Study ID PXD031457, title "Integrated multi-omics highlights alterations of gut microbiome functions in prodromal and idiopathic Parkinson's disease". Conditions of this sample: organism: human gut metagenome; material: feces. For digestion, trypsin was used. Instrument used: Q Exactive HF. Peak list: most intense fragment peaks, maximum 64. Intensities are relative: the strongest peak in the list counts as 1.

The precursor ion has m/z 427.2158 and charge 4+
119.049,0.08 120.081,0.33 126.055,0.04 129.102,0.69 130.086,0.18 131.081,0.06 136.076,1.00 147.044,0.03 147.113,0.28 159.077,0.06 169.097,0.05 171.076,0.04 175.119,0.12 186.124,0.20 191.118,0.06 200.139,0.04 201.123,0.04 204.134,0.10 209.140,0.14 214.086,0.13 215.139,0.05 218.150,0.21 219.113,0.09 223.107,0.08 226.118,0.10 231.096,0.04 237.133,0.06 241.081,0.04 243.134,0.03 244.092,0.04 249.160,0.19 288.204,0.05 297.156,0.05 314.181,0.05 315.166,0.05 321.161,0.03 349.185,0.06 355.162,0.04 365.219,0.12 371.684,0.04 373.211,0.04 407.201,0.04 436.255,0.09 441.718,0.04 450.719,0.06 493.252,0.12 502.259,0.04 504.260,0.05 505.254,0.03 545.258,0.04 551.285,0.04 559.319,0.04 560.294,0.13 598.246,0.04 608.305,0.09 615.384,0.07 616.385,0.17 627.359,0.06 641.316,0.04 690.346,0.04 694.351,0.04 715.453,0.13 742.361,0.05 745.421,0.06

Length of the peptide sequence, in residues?
Its length is 16 residues.

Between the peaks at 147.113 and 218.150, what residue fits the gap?
The step is 71.037; alanine (A) has residue mass 71.037 and matches it.

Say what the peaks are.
{"120.081": "imm F", "129.102": "y1-H2O", "130.086": "y1-NH3", "147.113": "y1", "169.097": "b2-NH3", "186.124": "b2", "200.139": "y2-H2O", "201.123": "y2-NH3", "218.150": "y2", "244.092": "AGD internal", "297.156": "b3-H2O", "315.166": "b3", "355.162": "PQE internal", "365.219": "y3", "436.255": "y4", "505.254": "b9-H2O 2+", "545.258": "b5", "551.285": "y5", "598.246": "PQEAGD internal", "608.305": "y6"}

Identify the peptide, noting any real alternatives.
* GKEETKPQEAGDAFAK, very strong, 99%

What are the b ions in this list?
b2, b3 and b5.

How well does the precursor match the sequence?
We calculate m/z 427.2152, so the error is +1.3 ppm.